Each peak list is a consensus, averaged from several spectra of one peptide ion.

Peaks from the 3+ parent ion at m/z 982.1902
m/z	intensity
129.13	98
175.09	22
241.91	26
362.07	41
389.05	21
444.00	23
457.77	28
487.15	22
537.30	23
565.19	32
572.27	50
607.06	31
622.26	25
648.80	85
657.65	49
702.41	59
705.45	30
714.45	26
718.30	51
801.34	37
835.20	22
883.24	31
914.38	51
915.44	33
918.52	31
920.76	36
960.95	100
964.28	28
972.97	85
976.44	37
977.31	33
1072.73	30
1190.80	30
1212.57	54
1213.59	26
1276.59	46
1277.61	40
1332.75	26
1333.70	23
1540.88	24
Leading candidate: ALNEHHVLLEGTLLKPNM(+15.99)VTPGSDSKK, probability 0.99
Chemical formula: C128H214N36O41S | Theoretical neutral mass: 2943.5488 Da | Protein match: Fructose-bisphosphate aldolase, cytoplasmic isozyme (P08440) | Residues: 211-237 | Species: Zea mays
Peaks accounted for: {"y3": 362.07, "y7": 718.30, "y9": 918.52, "y12": 1276.59, "y20(2+)": 1072.73, "y22(2+)": 1190.80, "y25(3+)": 920.76, "b5": 565.19, "b6": 702.41, "b7": 801.34, "b8": 914.38, "b8(2+)": 457.77, "b12(2+)": 657.65, "b13(2+)": 714.45, "b14": 1540.88, "b15(2+)": 835.20, "y1-H2O": 129.13, "b13-H2O(2+)": 705.45, "a5": 537.30, "b16(2+) or y24(3+)": 883.24, "precursor-H2O(3+)": 976.44, "b8 isotope": 915.44, "y12 isotope": 1277.61}

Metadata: The biological source of the sample is Zea mays. Fragmentation method: HCD. Fragment tolerance: 0.5 m/z.